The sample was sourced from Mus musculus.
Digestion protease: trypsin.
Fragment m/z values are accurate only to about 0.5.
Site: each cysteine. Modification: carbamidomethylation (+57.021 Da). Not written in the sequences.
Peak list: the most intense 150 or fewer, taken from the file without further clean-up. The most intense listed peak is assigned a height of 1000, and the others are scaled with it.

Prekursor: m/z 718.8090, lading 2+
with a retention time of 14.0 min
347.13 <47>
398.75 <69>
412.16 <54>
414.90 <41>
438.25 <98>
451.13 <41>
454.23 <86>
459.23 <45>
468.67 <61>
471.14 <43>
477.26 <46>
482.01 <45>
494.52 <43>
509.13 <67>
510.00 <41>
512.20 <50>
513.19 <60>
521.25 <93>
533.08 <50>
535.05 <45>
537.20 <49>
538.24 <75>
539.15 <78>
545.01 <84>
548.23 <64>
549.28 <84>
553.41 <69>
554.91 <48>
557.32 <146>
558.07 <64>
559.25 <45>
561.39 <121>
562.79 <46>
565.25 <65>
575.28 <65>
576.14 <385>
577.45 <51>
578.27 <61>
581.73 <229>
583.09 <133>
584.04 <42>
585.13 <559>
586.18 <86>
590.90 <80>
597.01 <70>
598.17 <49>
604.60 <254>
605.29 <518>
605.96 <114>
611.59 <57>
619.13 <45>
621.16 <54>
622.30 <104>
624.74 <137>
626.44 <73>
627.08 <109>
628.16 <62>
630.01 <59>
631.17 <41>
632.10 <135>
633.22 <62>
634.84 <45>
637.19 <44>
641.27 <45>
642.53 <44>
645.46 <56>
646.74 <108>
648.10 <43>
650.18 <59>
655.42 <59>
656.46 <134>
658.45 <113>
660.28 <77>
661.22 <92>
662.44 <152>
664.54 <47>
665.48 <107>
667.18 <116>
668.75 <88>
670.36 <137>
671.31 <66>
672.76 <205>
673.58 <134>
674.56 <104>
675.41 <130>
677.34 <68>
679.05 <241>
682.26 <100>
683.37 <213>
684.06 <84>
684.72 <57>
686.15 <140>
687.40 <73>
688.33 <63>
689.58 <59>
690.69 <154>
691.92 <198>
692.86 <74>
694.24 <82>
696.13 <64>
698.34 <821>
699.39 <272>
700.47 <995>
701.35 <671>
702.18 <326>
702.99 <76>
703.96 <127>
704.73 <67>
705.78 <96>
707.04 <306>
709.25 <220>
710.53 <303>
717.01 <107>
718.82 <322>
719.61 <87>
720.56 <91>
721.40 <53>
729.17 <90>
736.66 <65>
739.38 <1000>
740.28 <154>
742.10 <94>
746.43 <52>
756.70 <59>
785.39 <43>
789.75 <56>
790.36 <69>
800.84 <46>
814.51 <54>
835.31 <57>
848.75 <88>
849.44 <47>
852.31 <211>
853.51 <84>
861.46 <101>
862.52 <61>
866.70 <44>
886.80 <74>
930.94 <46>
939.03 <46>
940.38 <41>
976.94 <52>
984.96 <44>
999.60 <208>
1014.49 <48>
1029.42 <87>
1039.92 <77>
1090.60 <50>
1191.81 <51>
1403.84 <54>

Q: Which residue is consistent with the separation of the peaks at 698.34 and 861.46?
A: A gap of 163.12 fits tyrosine (Y), residue mass 163.06.

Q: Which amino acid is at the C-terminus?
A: R (arginine).

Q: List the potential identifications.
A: [-17.0265]-QYYFIYDNGDR (98%)

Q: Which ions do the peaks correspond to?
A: 347.13 is y3; 438.25 is b3; 557.32 is a4; 576.14 is y5; 581.73 is y9²⁺; 585.13 is b4; 586.18 is b4 isotope; 698.34 is b5; 699.39 is b5 isotope; 739.38 is y6; 740.28 is y6 isotope; 835.31 is y7-NH3; 852.31 is y7; 853.51 is y7 isotope; 861.46 is b6; 862.52 is b6 isotope; 999.60 is y8

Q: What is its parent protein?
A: Tip-associated protein (Nxf3, Q4ZGD9), residues 325 to 335.

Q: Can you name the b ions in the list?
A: b3, b4, b5 and b6.

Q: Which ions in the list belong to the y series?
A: y3, y5, y6, y7, y8 and y9.